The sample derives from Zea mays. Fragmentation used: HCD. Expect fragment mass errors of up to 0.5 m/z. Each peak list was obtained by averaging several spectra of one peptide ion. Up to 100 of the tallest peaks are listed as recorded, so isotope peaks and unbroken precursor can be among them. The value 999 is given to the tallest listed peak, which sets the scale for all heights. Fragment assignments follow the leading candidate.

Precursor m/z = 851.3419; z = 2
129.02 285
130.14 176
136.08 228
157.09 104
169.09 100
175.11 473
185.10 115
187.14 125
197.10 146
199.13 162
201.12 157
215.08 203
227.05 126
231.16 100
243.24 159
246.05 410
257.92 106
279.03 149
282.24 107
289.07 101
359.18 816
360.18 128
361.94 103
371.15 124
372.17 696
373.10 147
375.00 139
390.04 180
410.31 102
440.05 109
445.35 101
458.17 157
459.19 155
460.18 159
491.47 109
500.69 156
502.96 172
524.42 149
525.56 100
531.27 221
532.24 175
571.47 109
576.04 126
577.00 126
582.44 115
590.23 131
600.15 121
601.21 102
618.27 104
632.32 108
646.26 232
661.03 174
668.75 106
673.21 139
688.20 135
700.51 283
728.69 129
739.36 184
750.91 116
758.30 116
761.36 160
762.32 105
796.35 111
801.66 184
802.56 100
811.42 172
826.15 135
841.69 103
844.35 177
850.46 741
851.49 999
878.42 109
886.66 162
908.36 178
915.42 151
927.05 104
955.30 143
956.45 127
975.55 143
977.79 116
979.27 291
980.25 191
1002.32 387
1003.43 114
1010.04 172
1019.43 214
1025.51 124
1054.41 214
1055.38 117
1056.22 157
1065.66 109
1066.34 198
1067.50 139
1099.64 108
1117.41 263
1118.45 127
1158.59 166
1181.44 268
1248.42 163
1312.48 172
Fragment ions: 157.09 = y(1)-H2O, 175.11 = y(1), 215.08 = a(2), 246.05 = y(2), 359.18 = y(3), 360.18 = y(3) iso1, 372.17 = b(3)-H2O or y(7)-H2O++, 390.04 = b(3), 531.27 = y(5), 618.27 = b(5)-H2O, 646.26 = y(6), 761.36 = y(7), 908.36 = y(8), 979.27 = y(9), 980.25 = y(9) iso1, 1066.34 = y(10), 1067.50 = y(10) iso1, 1181.44 = y(11), 1312.48 = y(12)
Best match: EIM(ox)MDSAM(ox)DDGDLAR, probability 99%
Mods: oxidation on M3 and oxidation on M8
Molecular formula: C65H108N18O29S3
Calculated mass: 1700.6692 Da